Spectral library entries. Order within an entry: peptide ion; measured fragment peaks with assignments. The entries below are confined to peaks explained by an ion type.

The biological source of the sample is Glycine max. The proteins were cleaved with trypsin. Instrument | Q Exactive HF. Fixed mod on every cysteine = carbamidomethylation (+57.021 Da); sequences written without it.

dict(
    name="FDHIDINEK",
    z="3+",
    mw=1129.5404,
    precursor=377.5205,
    ms2={84.04: (53, "imm E-H2O"), 84.08: (271, "imm K-NH3"), 86.10: (598, "imm L/I"), 87.06: (50, "imm N"), 88.04: (23, "imm D"), 102.06: (71, "imm E"), 110.07: (176, "imm H"), 120.08: (1000, "imm F"), 129.10: (303, "y1-H2O"), 130.09: (134, "y1-NH3"), 147.11: (158, "y1"), 201.12: (30, "internal ID-CO"), 216.10: (24, "internal NE-CO"), 223.15: (23, "internal HI-CO"), 225.10: (53, "internal DH-CO"), 228.13: (16, "internal IN"), 229.12: (21, "internal ID"), 244.09: (31, "internal NE"), 251.15: (17, "internal HI"), 253.09: (279, "internal DH"), 258.14: (102, "y2-H2O"), 276.15: (47, "y2"), 314.64: (19, "b5++"), 343.16: (15, "internal DIN"), 366.18: (73, "internal DHI"), 373.17: (41, "y3-NH3"), 382.15: (26, "b3-H2O"), 390.20: (99, "y3"), 400.16: (84, "b3"), 434.73: (19, "y7++"), 481.20: (80, "internal DHID"), 503.28: (35, "y4"), 618.31: (67, "y5"), 628.27: (54, "b5"), 731.39: (49, "y6")}
)
ID confidence: 99%

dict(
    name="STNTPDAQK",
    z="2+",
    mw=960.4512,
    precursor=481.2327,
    ms2={70.07: (186, "imm P"), 74.06: (232, "imm T"), 84.05: (203, "imm Q-NH3"), 84.08: (410, "imm K-NH3"), 87.06: (603, "imm N"), 101.07: (192, "imm Q"), 129.10: (717, "y1-H2O"), 130.09: (271, "y1-NH3"), 147.11: (487, "y1"), 161.09: (995, "a2"), 171.08: (420, "b2-H2O"), 188.10: (216, "internal TN-CO"), 189.09: (718, "b2"), 198.09: (78, "internal TN-H2O"), 200.10: (75, "internal AQ"), 213.09: (151, "internal PD"), 216.10: (420, "internal TN"), 257.16: (42, "y2-H2O"), 258.14: (322, "y2-NH3"), 275.17: (143, "y2"), 284.12: (185, "internal PDA"), 285.12: (117, "b3-H2O"), 303.13: (41, "b3"), 346.21: (390, "y3"), 386.17: (43, "b4-H2O"), 404.18: (84, "b4"), 412.18: (265, "internal PDAQ"), 461.23: (110, "y4"), 540.28: (69, "y5-H2O"), 541.26: (43, "y5-NH3"), 558.29: (1000, "y5"), 659.34: (281, "y6"), 755.36: (84, "y7-H2O"), 756.36: (136, "y7-NH3"), 773.38: (280, "y7")}
)
ID confidence: 99%

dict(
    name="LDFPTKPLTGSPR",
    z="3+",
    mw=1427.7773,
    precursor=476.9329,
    ms2={120.08: (942, "imm F"), 171.11: (117, "internal PT-CO"), 175.12: (122, "y1"), 181.10: (21, "internal PT-H2O"), 183.15: (53, "internal PL-CO"), 199.11: (146, "internal PT"), 201.12: (219, "a2"), 211.14: (22, "internal PL"), 212.14: (71, "internal TK-H2O"), 217.13: (58, "internal FP-CO"), 229.12: (238, "b2"), 230.15: (164, "internal TK"), 235.11: (89, "internal DF-CO"), 245.13: (47, "internal FP"), 255.15: (54, "y2-NH3"), 263.10: (22, "internal DF"), 272.17: (37, "y2"), 309.19: (37, "internal PTK-H2O"), 327.20: (142, "internal PTK"), 351.87: (56, "y10+++"), 355.20: (23, "y7-H2O++"), 364.21: (44, "y7++"), 416.22: (114, "y4"), 419.25: (20, "y8-H2O++"), 428.26: (97, "y8++"), 517.27: (160, "y5"), 527.31: (142, "y10++"), 600.84: (50, "y11++"), 630.35: (66, "y6"), 709.40: (37, "y7-H2O"), 727.41: (1000, "y7"), 855.50: (78, "y8"), 956.55: (104, "y9"), 1053.60: (32, "y10")}
)
ID confidence: 99%